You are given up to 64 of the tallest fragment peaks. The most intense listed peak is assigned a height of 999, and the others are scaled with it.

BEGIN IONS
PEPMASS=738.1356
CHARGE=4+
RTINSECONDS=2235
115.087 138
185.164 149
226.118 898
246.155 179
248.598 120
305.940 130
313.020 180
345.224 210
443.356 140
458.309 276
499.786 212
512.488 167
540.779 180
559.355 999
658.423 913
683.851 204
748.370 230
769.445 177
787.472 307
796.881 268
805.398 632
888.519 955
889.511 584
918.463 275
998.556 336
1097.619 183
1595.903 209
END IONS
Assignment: VLQGHATKEDSTVENPQVQTEVTLVAR 90%
Chemical formula: C125H209N37O45 | Mass error: -2.4 ppm | Bonds covered: 10 of 26 | Measured neutral mass: 2948.513 Da | Order not shown by the fragments: V1-V13, P16-Q19, A26-R27
Ion assignments:
246.155,y2
345.224,y3
458.309,y4
559.355,y5
658.423,y6
787.472,y7
888.519,y8
683.851,b13++
748.370,b14++
805.398,b15++
769.445,y7-H2O
998.556,y9-H2O
499.786,y9-H2O++
1097.619,y10-H2O
796.881,b15-NH3++
185.164,a2
226.118,internal PQ

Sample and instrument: The sample was prepared from Homo sapiens. The fragmentation method was HCD.